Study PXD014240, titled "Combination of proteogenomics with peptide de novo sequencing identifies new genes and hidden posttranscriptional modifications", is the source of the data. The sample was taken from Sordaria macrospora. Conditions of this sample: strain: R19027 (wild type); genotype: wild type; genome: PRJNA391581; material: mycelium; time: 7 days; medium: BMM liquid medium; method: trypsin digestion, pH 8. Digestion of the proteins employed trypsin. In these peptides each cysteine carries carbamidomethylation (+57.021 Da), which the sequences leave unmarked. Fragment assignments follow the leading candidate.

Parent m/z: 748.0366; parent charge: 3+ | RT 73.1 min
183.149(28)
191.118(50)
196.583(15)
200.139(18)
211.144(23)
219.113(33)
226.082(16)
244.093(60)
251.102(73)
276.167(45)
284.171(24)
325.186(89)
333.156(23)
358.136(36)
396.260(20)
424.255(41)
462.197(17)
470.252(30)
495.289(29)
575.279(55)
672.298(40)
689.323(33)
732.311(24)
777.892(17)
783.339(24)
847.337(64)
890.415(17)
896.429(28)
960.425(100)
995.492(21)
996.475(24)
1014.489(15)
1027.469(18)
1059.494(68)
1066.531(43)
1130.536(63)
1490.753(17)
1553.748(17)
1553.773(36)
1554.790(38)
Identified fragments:
  284.171 y2 +HK
  470.252 y3 +W
  732.311 y5 +M(+15.99)D
  847.337 y6 +D
  960.425 y7 +I
  1059.494 y8 +V
  1130.536 y9 +A
  1553.773 y13
  219.113 b2 +FA
  333.156 b3 +N
  462.197 b4 +E
  689.323 b6 +NI
  783.339 y6-CH4SO
  896.429 y7-CH4SO
  1066.531 y9-CH4SO
  672.298 b6-NH3
  995.492 b9-H2O
  996.475 b9-NH3
  191.118 a2
  183.149 internal-IP-CO
  211.144 internal-IP
  226.082 internal-NE-H2O
  244.093 internal-NE
  325.186 internal-NIP
  358.136 internal-NEN
  424.255 internal-PLNV
  495.289 internal-PLNVA
  1554.790 y13 isotope
Shortlist:
* FANENIPLNVAVIDM(+15.99)DWHK (secure)
Modifications: oxidation on M15
Molecular formula: C101H152N26O30S
Cleavages seen: 11 of 18
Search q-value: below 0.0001